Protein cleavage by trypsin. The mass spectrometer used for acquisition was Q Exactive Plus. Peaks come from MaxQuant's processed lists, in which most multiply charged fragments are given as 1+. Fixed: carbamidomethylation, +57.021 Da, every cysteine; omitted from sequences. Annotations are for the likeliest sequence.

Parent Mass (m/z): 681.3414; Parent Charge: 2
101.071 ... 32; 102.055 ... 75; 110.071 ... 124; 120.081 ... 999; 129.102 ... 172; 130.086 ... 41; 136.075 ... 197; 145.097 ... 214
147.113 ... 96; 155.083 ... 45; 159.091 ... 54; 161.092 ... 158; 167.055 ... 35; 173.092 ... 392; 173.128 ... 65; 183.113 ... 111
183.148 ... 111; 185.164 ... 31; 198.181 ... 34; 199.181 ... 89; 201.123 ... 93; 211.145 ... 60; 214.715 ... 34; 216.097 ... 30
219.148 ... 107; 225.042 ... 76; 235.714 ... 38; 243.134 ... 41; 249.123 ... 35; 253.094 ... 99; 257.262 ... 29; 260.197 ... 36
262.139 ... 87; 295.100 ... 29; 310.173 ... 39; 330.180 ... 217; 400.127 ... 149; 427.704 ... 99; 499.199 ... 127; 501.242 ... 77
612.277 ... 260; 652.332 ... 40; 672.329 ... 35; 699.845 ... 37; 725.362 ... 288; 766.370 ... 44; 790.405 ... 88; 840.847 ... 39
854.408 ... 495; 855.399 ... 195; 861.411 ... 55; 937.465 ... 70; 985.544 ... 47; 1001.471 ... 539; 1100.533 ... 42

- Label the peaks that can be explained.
  y2 (161.09), y3 (262.14), b2 (253.09), b3 (400.13), b4 (499.20), b5 (612.28), b6 (725.36), b7 (854.41), b7 2+ (427.70), b8 (1001.47), b8 2+ (501.24), b9 (1100.53), b7-CH4SO (790.41), parent-H2O 2+ (672.33), internal TA-CO (145.10), internal TA-H2O (155.08), internal TA (173.09), internal VT-CO (173.13), internal VT-H2O (183.11), internal VT (201.12), internal LE (243.13), E immonium (102.06), H immonium (110.07), F immonium (120.08)

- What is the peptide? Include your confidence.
  DHM(ox)VLLEFVTAA, 99%

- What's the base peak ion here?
  The ion F immonium gives the peak at m/z 120.081; it corresponds to the immonium ion of phenylalanine.

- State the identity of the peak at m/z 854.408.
  m/z 854.408 represents b7, namely the first 7 residues (DHMVLLE), charge 1+.

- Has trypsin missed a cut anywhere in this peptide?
  Count: 0.